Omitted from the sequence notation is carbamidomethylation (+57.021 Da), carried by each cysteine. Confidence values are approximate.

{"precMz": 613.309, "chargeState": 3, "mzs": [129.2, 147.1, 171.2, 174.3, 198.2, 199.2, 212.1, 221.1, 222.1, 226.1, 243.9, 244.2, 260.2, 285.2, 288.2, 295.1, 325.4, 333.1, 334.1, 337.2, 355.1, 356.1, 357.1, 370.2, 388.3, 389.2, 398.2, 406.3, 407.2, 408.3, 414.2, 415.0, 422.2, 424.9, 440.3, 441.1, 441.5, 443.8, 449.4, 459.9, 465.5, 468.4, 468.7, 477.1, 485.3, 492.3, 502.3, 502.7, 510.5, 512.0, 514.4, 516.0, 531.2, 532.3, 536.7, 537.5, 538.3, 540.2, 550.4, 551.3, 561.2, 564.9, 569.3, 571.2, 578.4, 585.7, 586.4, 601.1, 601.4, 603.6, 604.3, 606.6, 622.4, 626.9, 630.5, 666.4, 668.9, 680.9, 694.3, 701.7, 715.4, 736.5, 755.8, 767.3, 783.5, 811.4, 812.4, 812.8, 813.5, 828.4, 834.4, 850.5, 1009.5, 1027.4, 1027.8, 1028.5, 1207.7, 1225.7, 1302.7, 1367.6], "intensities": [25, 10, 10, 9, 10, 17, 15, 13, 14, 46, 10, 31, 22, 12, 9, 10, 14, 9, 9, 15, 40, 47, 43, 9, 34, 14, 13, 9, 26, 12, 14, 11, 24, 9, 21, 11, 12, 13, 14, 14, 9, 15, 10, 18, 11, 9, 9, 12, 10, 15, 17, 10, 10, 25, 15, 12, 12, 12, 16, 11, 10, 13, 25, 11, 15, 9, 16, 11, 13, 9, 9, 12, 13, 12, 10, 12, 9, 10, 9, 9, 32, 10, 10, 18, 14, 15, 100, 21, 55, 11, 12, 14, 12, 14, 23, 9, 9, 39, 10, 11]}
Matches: {"MKQPQPTNTPNLDEPK": "firm"}
Modifications: none | Formula: C78H128N22O27S | Calculated monoisotopic mass: 1836.9040 Da | Matched intensity: 29% | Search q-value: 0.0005 | Protein's organism: Trichodesmium erythraeum | Observed mass: 1836.905 Da
Identified fragments: y7 at 812.4; b6^2 at 356.1; y2-H2O at 226.1; y11 at 1225.7; b3 at 388.3; y6 at 715.4; y2 at 244.2; y1-H2O at 129.2; b2 at 260.2; b7 at 811.4; a7 at 783.5; y5 at 601.4; y10^2 at 564.9; b4 at 485.3; y1 at 147.1; b3-H2O at 370.2; b7^2 at 406.3

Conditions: The sample was taken from Trichodesmium erythraeum IMS101. Enzyme: trypsin. MS instrument: Orbitrap Fusion. Low-resolution MS/MS; allow 0.5 m/z on fragment masses.